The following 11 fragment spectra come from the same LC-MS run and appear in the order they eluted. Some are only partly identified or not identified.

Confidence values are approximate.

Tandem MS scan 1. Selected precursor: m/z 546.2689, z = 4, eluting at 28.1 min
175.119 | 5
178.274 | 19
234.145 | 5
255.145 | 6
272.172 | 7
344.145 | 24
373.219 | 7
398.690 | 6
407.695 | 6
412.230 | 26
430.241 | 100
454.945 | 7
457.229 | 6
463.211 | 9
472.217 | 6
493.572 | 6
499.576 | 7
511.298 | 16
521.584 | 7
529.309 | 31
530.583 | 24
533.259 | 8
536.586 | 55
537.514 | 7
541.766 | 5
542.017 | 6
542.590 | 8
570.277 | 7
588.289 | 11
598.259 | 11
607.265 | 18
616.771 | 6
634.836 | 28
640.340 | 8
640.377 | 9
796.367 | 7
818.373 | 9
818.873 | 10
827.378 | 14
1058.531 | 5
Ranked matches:
1) EHLHAPEEGS(-18.01)SGPLTEVGTPR	10%
2) EHLHAPEEGSS(-18.01)GPLTEVGTPR	10%
3) EHLHAPE(-18.01)EGSSGPLTEVGTPR	10%
4) EHLHAPEE(-18.01)GSSGPLTEVGTPR	5%
Identified fragments (best match):
175.119 | 5 "y1"
178.274 | 19 "?"
234.145 | 5 "?"
255.145 | 6 "y2-NH3"
272.172 | 7 "y2"
344.145 | 24 "?"
373.219 | 7 "y3"
398.690 | 6 "b7-H2O²⁺"
407.695 | 6 "b7²⁺"
412.230 | 26 "y4-H2O"
430.241 | 100 "y4"
454.945 | 7 "?"
457.229 | 6 "?"
463.211 | 9 "b8-H2O²⁺"
472.217 | 6 "b8²⁺"
493.572 | 6 "?"
499.576 | 7 "?"
511.298 | 16 "y5-H2O"
521.584 | 7 "?"
529.309 | 31 "y5"
530.583 | 24 "?"
533.259 | 8 "?"
536.586 | 55 "?"
537.514 | 7 "?"
541.766 | 5 "precursor-H2O⁴⁺"
542.017 | 6 "precursor-NH3⁴⁺"
542.590 | 8 "?"
570.277 | 7 "b5-H2O"
588.289 | 11 "b5"
598.259 | 11 "b12-H2O²⁺"
607.265 | 18 "b12²⁺"
616.771 | 6 "?"
634.836 | 28 "?"
640.340 | 8 "y6-H2O"
640.377 | 9 "?"
796.367 | 7 "b7-H2O"
818.373 | 9 "b16-H2O²⁺"
818.873 | 10 "b16-H2O²⁺ M+1"
827.378 | 14 "b16²⁺"
1058.531 | 5 "?"

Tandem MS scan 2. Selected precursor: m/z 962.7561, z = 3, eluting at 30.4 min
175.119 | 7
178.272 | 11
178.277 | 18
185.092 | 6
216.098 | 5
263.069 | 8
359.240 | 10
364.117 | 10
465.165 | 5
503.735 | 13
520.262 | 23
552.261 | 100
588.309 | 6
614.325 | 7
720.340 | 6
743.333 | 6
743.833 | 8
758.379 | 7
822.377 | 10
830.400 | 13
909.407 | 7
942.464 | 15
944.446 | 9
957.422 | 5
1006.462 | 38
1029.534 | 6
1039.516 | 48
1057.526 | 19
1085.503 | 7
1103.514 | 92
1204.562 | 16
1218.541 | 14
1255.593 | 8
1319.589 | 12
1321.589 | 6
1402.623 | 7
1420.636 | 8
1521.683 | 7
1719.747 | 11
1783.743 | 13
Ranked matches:
1) TNEIRSENLM(+31.99)DTTMDPPSSM(+15.99)NDALR	60%
2) TNEIRSENLMDTTM(+31.99)DPPSSM(+15.99)NDALR	25%
From protein: DNA replication licensing factor MCM7 (MCM7, P38132); Taxon: Saccharomyces cerevisiae
Identified fragments (best match):
175.119 | 7 "y1"
178.272 | 11 "?"
178.277 | 18 "?"
185.092 | 6 "int PS"
216.098 | 5 "b2"
263.069 | 8 "?"
359.240 | 10 "y3"
364.117 | 10 "?"
465.165 | 5 "?"
503.735 | 13 "y9²⁺"
520.262 | 23 "b9-H2O²⁺"
552.261 | 100 "y10²⁺"
588.309 | 6 "y5"
614.325 | 7 "b5"
720.340 | 6 "?"
743.333 | 6 "?"
743.833 | 8 "?"
758.379 | 7 "y7-CH4SO"
822.377 | 10 "y7"
830.400 | 13 "b7"
909.407 | 7 "y8"
942.464 | 15 "y9-CH4SO"
944.446 | 9 "b8"
957.422 | 5 "?"
1006.462 | 38 "y9"
1029.534 | 6 "a9"
1039.516 | 48 "b9-H2O"
1057.526 | 19 "b9"
1085.503 | 7 "y10-H2O"
1103.514 | 92 "y10"
1204.562 | 16 "?"
1218.541 | 14 "y11"
1255.593 | 8 "?"
1319.589 | 12 "?"
1321.589 | 6 "?"
1402.623 | 7 "?"
1420.636 | 8 "?"
1521.683 | 7 "?"
1719.747 | 11 "?"
1783.743 | 13 "b15"

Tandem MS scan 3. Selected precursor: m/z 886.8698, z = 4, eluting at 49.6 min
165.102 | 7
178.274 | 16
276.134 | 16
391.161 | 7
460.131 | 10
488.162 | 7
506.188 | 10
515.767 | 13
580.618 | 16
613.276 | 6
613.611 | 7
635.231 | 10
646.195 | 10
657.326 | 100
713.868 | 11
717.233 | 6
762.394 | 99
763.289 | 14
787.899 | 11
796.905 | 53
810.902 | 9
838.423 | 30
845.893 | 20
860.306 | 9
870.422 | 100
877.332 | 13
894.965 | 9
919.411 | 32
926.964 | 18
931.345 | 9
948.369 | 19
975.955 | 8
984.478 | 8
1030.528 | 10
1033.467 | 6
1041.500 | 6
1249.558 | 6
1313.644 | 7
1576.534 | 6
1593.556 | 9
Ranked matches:
1) FQDDEQNAGEDDNDIM(+15.99)S(+79.97)PLPADEEAELQRR as its M+1 isotope	99%
Theoretical neutral mass: 3542.4417 Da; From protein: DNA replication licensing factor MCM3 (MCM3, P24279); Taxon: Saccharomyces cerevisiae
Identified fragments:
165.102 | 7 "?"
178.274 | 16 "?"
276.134 | 16 "b2"
391.161 | 7 "b3"
460.131 | 10 "int DDND"
488.162 | 7 "int QDDE"
506.188 | 10 "b4"
515.767 | 13 "y8²⁺"
580.618 | 16 "?"
613.276 | 6 "y15³⁺"
613.611 | 7 "y15³⁺ M+1"
635.231 | 10 "b5"
646.195 | 10 "?"
657.326 | 100 "y11²⁺"
713.868 | 11 "y12²⁺"
717.233 | 6 "?"
762.394 | 99 "y13²⁺"
763.289 | 14 "b6"
787.899 | 11 "?"
796.905 | 53 "y14-H3PO4²⁺"
810.902 | 9 "?"
838.423 | 30 "?"
845.893 | 20 "y14²⁺"
860.306 | 9 "b7-NH3"
870.422 | 100 "y15-H3PO4²⁺"
877.332 | 13 "b7"
894.965 | 9 "?"
919.411 | 32 "y15²⁺"
926.964 | 18 "y16-H3PO4²⁺"
931.345 | 9 "b8-NH3"
948.369 | 19 "b8"
975.955 | 8 "y16²⁺"
984.478 | 8 "y17-H3PO4²⁺"
1030.528 | 10 "y8"
1033.467 | 6 "y17²⁺"
1041.500 | 6 "y18-H3PO4²⁺"
1249.558 | 6 "y22-H3PO4²⁺"
1313.644 | 7 "y11"
1576.534 | 6 "b14-NH3"
1593.556 | 9 "b14"

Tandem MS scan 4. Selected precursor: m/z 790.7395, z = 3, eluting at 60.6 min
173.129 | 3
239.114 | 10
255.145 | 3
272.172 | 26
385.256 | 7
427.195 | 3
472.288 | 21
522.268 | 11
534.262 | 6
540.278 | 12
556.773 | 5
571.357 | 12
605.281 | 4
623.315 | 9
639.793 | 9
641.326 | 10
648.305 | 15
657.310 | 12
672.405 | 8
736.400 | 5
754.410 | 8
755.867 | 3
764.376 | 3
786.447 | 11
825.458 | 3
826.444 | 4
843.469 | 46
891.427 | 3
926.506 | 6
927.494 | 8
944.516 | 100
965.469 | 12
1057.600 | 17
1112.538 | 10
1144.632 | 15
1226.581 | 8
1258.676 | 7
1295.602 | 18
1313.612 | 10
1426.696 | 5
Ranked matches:
1) HTTSITIN(-17.03)NFNSITGNTVSLPR	35%
2) HTTSITINN(-17.03)FNSITGNTVSLPR	35%
Identified fragments (best match):
173.129 | 3 "?"
239.114 | 10 "b2"
255.145 | 3 "y2-NH3"
272.172 | 26 "y2"
385.256 | 7 "y3"
427.195 | 3 "b4"
472.288 | 21 "y4"
522.268 | 11 "b5-H2O"
534.262 | 6 "?"
540.278 | 12 "b5"
556.773 | 5 "b10²⁺"
571.357 | 12 "y5"
605.281 | 4 "b11-NH3²⁺"
623.315 | 9 "b6-H2O"
639.793 | 9 "?"
641.326 | 10 "b6"
648.305 | 15 "b12-H2O²⁺"
657.310 | 12 "b12²⁺"
672.405 | 8 "y6"
736.400 | 5 "b7-H2O"
754.410 | 8 "b7"
755.867 | 3 "b14-NH3²⁺"
764.376 | 3 "b14²⁺"
786.447 | 11 "y7"
825.458 | 3 "y8-H2O"
826.444 | 4 "y8-NH3"
843.469 | 46 "y8"
891.427 | 3 "b17-H2O²⁺"
926.506 | 6 "y9-H2O"
927.494 | 8 "y9-NH3"
944.516 | 100 "y9"
965.469 | 12 "b9"
1057.600 | 17 "y10"
1112.538 | 10 "b10"
1144.632 | 15 "y11"
1226.581 | 8 "b11"
1258.676 | 7 "y12"
1295.602 | 18 "b12-H2O"
1313.612 | 10 "b12"
1426.696 | 5 "b13"

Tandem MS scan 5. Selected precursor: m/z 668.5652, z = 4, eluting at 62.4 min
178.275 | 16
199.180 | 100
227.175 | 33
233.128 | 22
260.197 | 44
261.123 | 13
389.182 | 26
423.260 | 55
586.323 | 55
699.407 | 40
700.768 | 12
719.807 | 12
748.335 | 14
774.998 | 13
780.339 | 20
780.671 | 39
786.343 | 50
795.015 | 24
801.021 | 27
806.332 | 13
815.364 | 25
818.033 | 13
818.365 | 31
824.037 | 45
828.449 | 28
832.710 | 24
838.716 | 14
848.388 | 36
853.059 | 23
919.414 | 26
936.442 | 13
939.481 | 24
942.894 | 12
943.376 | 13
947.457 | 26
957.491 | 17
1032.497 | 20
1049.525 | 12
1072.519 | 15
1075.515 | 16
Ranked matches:
1) ILDEREEFINNTTDEELYYIK plus an aluminium ion in place of three protons (+23.958 Da), site not determined	40%
Identified fragments:
178.275 | 16 "?"
199.180 | 100 "a2"
227.175 | 33 "b2"
233.128 | 22 "?"
260.197 | 44 "y2"
261.123 | 13 "?"
389.182 | 26 "?"
423.260 | 55 "y3"
586.323 | 55 "y4"
699.407 | 40 "y5"
700.768 | 12 "?"
719.807 | 12 "?"
748.335 | 14 "?"
774.998 | 13 "?"
780.339 | 20 "b6"
780.671 | 39 "?"
786.343 | 50 "?"
795.015 | 24 "?"
801.021 | 27 "?"
806.332 | 13 "?"
815.364 | 25 "?"
818.033 | 13 "?"
818.365 | 31 "?"
824.037 | 45 "?"
828.449 | 28 "y6"
832.710 | 24 "?"
838.716 | 14 "?"
848.388 | 36 "?"
853.059 | 23 "?"
919.414 | 26 "?"
936.442 | 13 "?"
939.481 | 24 "y7-H2O"
942.894 | 12 "?"
943.376 | 13 "?"
947.457 | 26 "?"
957.491 | 17 "y7"
1032.497 | 20 "?"
1049.525 | 12 "?"
1072.519 | 15 "y8"
1075.515 | 16 "?"

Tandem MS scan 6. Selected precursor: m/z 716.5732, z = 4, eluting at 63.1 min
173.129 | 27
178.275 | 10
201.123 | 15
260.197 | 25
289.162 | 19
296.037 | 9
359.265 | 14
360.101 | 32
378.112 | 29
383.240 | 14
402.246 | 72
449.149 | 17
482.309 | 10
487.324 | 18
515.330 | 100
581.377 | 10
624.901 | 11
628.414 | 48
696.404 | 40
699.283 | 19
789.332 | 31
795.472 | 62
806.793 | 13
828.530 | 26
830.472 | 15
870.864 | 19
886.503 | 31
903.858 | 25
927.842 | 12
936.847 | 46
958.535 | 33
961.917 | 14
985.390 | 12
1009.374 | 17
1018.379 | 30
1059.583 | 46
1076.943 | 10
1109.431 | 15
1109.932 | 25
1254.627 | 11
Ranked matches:
1) C(+47.98)C(+57.02)TKPESERMPC(+57.02)TEDYLSLILNR	35%
Identified fragments:
173.129 | 27 "int LS-CO"
178.275 | 10 "?"
201.123 | 15 "int LS"
260.197 | 25 "?"
289.162 | 19 "y2"
296.037 | 9 "?"
359.265 | 14 "?"
360.101 | 32 "?"
378.112 | 29 "?"
383.240 | 14 "?"
402.246 | 72 "y3"
449.149 | 17 "?"
482.309 | 10 "?"
487.324 | 18 "?"
515.330 | 100 "y4"
581.377 | 10 "?"
624.901 | 11 "b15³⁺"
628.414 | 48 "y5"
696.404 | 40 "?"
699.283 | 19 "?"
789.332 | 31 "?"
795.472 | 62 "?"
806.793 | 13 "?"
828.530 | 26 "y7"
830.472 | 15 "?"
870.864 | 19 "?"
886.503 | 31 "?"
903.858 | 25 "?"
927.842 | 12 "b15-H2O²⁺"
936.847 | 46 "b15²⁺"
958.535 | 33 "?"
961.917 | 14 "?"
985.390 | 12 "?"
1009.374 | 17 "b16-H2O²⁺"
1018.379 | 30 "b16²⁺"
1059.583 | 46 "?"
1076.943 | 10 "?"
1109.431 | 15 "b18-H2O²⁺"
1109.932 | 25 "b18-NH3²⁺"
1254.627 | 11 "?"

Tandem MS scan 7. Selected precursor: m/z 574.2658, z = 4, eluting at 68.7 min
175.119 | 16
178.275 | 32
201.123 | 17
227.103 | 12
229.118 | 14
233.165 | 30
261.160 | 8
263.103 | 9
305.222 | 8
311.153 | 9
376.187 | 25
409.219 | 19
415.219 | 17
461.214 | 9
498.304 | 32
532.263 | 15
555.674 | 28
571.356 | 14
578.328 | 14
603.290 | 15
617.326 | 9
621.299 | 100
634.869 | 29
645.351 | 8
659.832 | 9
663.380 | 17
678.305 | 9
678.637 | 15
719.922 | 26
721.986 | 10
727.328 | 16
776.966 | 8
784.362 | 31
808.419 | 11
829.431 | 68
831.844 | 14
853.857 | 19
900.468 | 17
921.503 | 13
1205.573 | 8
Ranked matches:
1) IFDLVAM(+15.99)EATELHYPDYAR plus an aluminium ion in place of three protons (+23.958 Da), site not determined	40%
Identified fragments:
175.119 | 16 "y1"
178.275 | 32 "?"
201.123 | 17 "?"
227.103 | 12 "?"
229.118 | 14 "?"
233.165 | 30 "a2"
261.160 | 8 "b2"
263.103 | 9 "?"
305.222 | 8 "?"
311.153 | 9 "y5²⁺"
376.187 | 25 "b3"
409.219 | 19 "y3"
415.219 | 17 "int ATEL"
461.214 | 9 "y7²⁺"
498.304 | 32 "?"
532.263 | 15 "?"
555.674 | 28 "?"
571.356 | 14 "?"
578.328 | 14 "?"
603.290 | 15 "y5-H2O"
617.326 | 9 "?"
621.299 | 100 "y5"
634.869 | 29 "?"
645.351 | 8 "?"
659.832 | 9 "?"
663.380 | 17 "?"
678.305 | 9 "?"
678.637 | 15 "y17³⁺"
719.922 | 26 "?"
721.986 | 10 "?"
727.328 | 16 "?"
776.966 | 8 "?"
784.362 | 31 "y6"
808.419 | 11 "?"
829.431 | 68 "?"
831.844 | 14 "?"
853.857 | 19 "y14²⁺"
900.468 | 17 "?"
921.503 | 13 "?"
1205.573 | 8 "?"

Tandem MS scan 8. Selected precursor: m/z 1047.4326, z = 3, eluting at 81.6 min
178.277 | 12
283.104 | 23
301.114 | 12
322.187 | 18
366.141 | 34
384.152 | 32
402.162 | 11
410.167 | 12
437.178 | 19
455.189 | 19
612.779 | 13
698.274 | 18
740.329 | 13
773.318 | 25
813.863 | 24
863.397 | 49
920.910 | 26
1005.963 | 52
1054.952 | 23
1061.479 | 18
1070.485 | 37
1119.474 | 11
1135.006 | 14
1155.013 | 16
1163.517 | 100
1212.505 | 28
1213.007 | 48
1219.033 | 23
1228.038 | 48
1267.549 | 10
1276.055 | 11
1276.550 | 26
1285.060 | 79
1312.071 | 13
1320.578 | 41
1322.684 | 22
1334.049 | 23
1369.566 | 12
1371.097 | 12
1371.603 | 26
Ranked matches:
1) EGNTANEGEEGLDVFS(+79.97)WTEEEEREFR as its M+1 isotope	95%
Theoretical neutral mass: 3138.2728 Da; From protein: DNA replication licensing factor MCM2 (MCM2, P29469); Taxon: Saccharomyces cerevisiae
Identified fragments:
178.277 | 12 "?"
283.104 | 23 "b3-H2O"
301.114 | 12 "b3"
322.187 | 18 "y2"
366.141 | 34 "?"
384.152 | 32 "b4-H2O"
402.162 | 11 "b4"
410.167 | 12 "?"
437.178 | 19 "?"
455.189 | 19 "b5-H2O"
612.779 | 13 "y9²⁺"
698.274 | 18 "b7-H2O"
740.329 | 13 "y11-H3PO4²⁺"
773.318 | 25 "?"
813.863 | 24 "y12-H3PO4²⁺"
863.397 | 49 "y13-H3PO4²⁺"
920.910 | 26 "y14-H3PO4²⁺"
1005.963 | 52 "y16-H3PO4²⁺"
1054.952 | 23 "y16²⁺"
1061.479 | 18 "?"
1070.485 | 37 "y17-H3PO4²⁺"
1119.474 | 11 "y17²⁺"
1135.006 | 14 "y18-H3PO4²⁺"
1155.013 | 16 "?"
1163.517 | 100 "y19-H3PO4²⁺"
1212.505 | 28 "y19²⁺"
1213.007 | 48 "y19²⁺ M+1"
1219.033 | 23 "?"
1228.038 | 48 "y20-H3PO4²⁺"
1267.549 | 10 "?"
1276.055 | 11 "?"
1276.550 | 26 "?"
1285.060 | 79 "y21-H3PO4²⁺"
1312.071 | 13 "?"
1320.578 | 41 "y22-H3PO4²⁺"
1322.684 | 22 "?"
1334.049 | 23 "y21²⁺"
1369.566 | 12 "y22²⁺"
1371.097 | 12 "y23-H3PO4²⁺"
1371.603 | 26 "y23-H3PO4²⁺ M+1"

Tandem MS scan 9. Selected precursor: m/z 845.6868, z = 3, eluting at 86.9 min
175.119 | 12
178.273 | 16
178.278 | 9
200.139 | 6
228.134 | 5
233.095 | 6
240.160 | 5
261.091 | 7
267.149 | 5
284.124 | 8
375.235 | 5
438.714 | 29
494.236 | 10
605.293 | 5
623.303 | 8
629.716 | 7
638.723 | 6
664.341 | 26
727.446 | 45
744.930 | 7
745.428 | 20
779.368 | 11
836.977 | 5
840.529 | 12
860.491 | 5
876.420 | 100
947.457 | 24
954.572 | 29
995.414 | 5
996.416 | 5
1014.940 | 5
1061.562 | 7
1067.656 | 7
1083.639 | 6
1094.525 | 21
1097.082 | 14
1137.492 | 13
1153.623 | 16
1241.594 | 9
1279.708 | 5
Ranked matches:
1) MEGSTGFDGDATTFFAPDAVFGDR + an aluminium ion in place of three protons (+23.958 Da) (site open)	40%
Identified fragments:
175.119 | 12 "y1"
178.273 | 16 "?"
178.278 | 9 "?"
200.139 | 6 "?"
228.134 | 5 "?"
233.095 | 6 "a2"
240.160 | 5 "?"
261.091 | 7 "b2"
267.149 | 5 "?"
284.124 | 8 "int APD"
375.235 | 5 "?"
438.714 | 29 "y8²⁺"
494.236 | 10 "y4"
605.293 | 5 "?"
623.303 | 8 "?"
629.716 | 7 "?"
638.723 | 6 "?"
664.341 | 26 "y6"
727.446 | 45 "?"
744.930 | 7 "?"
745.428 | 20 "?"
779.368 | 11 "y7"
836.977 | 5 "?"
840.529 | 12 "?"
860.491 | 5 "?"
876.420 | 100 "y8"
947.457 | 24 "y9"
954.572 | 29 "?"
995.414 | 5 "?"
996.416 | 5 "?"
1014.940 | 5 "?"
1061.562 | 7 "?"
1067.656 | 7 "?"
1083.639 | 6 "?"
1094.525 | 21 "y10"
1097.082 | 14 "?"
1137.492 | 13 "?"
1153.623 | 16 "?"
1241.594 | 9 "y11"
1279.708 | 5 "?"

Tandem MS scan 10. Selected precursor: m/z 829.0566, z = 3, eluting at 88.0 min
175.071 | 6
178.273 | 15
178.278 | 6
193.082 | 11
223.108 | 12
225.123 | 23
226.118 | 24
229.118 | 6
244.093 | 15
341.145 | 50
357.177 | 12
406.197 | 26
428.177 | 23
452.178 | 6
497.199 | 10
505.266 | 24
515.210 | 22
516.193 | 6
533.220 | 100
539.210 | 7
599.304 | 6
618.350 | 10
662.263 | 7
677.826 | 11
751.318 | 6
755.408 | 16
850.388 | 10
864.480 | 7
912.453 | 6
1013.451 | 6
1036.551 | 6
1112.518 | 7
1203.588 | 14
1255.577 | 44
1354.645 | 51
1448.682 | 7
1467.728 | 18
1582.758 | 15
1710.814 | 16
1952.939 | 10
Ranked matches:
1) (+42.01)-TVYVIHPNC(+57.02)EVLDQLEPQDSS	85%
Theoretical neutral mass: 2484.1479 Da; From protein: DNA replication licensing factor MCM6 (MCM6, P53091); Taxon: Saccharomyces cerevisiae
Identified fragments:
175.071 | 6 "y2-H2O"
178.273 | 15 "?"
178.278 | 6 "?"
193.082 | 11 "y2"
223.108 | 12 "?"
225.123 | 23 "b2-H2O"
226.118 | 24 "int PQ"
229.118 | 6 "int EV"
244.093 | 15 "int DQ"
341.145 | 50 "int PQD"
357.177 | 12 "int LDQ"
406.197 | 26 "b3"
428.177 | 23 "int PQDS"
452.178 | 6 "?"
497.199 | 10 "?"
505.266 | 24 "b4"
515.210 | 22 "y5-H2O"
516.193 | 6 "y5-NH3"
533.220 | 100 "y5"
539.210 | 7 "?"
599.304 | 6 "?"
618.350 | 10 "b5"
662.263 | 7 "y6"
677.826 | 11 "b11²⁺"
751.318 | 6 "?"
755.408 | 16 "b6"
850.388 | 10 "?"
864.480 | 7 "?"
912.453 | 6 "b15²⁺"
1013.451 | 6 "?"
1036.551 | 6 "?"
1112.518 | 7 "?"
1203.588 | 14 "?"
1255.577 | 44 "b10"
1354.645 | 51 "b11"
1448.682 | 7 "?"
1467.728 | 18 "b12"
1582.758 | 15 "b13"
1710.814 | 16 "b14"
1952.939 | 10 "b16"

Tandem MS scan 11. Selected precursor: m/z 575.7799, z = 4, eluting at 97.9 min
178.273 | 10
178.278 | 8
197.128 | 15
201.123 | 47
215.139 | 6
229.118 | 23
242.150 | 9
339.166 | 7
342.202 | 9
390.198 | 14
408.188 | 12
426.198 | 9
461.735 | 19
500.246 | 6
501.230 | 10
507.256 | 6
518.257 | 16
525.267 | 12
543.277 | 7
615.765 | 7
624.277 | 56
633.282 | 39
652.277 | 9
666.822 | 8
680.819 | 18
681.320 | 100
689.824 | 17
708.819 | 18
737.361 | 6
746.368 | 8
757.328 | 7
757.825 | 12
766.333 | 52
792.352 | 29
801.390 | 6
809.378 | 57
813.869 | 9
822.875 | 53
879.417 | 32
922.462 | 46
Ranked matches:
1) ELNSVIIDLDDILQYQNEK and a calcium ion in place of two protons (+37.947 Da), position not fixed by the fragments	90%
From protein: DNA replication licensing factor MCM7 (MCM7, P38132); Taxon: Saccharomyces cerevisiae
Identified fragments:
178.273 | 10 "?"
178.278 | 8 "?"
197.128 | 15 "?"
201.123 | 47 "int ID-CO"
215.139 | 6 "a2"
229.118 | 23 "int ID"
242.150 | 9 "int LQ"
339.166 | 7 "b3-H2O"
342.202 | 9 "int IID"
390.198 | 14 "y3"
408.188 | 12 "?"
426.198 | 9 "b4-H2O"
461.735 | 19 "y7²⁺"
500.246 | 6 "y4-H2O"
501.230 | 10 "y4-NH3"
507.256 | 6 "?"
518.257 | 16 "y4"
525.267 | 12 "b5-H2O"
543.277 | 7 "b5"
615.765 | 7 "?"
624.277 | 56 "?"
633.282 | 39 "?"
652.277 | 9 "y10²⁺"
666.822 | 8 "?"
680.819 | 18 "?"
681.320 | 100 "y5"
689.824 | 17 "?"
708.819 | 18 "y11²⁺"
737.361 | 6 "?"
746.368 | 8 "?"
757.328 | 7 "y12-H2O²⁺"
757.825 | 12 "y12-NH3²⁺"
766.333 | 52 "y12²⁺"
792.352 | 29 "y6-NH3"
801.390 | 6 "?"
809.378 | 57 "y6"
813.869 | 9 "y13-H2O²⁺"
822.875 | 53 "y13²⁺"
879.417 | 32 "y14²⁺"
922.462 | 46 "y7"

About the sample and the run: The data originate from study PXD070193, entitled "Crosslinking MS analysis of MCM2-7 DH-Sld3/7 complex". The specimen is from Saccharomyces cerevisiae. Crosslinking mass spectrometry was used to check the 3D organisation of the phosphorylated MCM2-7 double hexamer bound to Sld3-Sld7, especially the flexible Sld3/7 regions, in support of cryo-EM models. A single BS3-crosslinked preparation was digested and fractionated by size exclusion chromatography, and each fraction was analysed by LC-MS/MS, with some fractions injected twice. Sample details: run type: fraction series; material: purified MCM2-7 double hexamer-Sld3/Sld7 protein complex; treatment: BS3 crosslinking; dose: 5 mM BS3; extract: tryptic peptides, size exclusion enriched crosslinked peptides; fraction: SEC fraction 8. Cleaved with trypsin. Instrument: Orbitrap Fusion Lumos.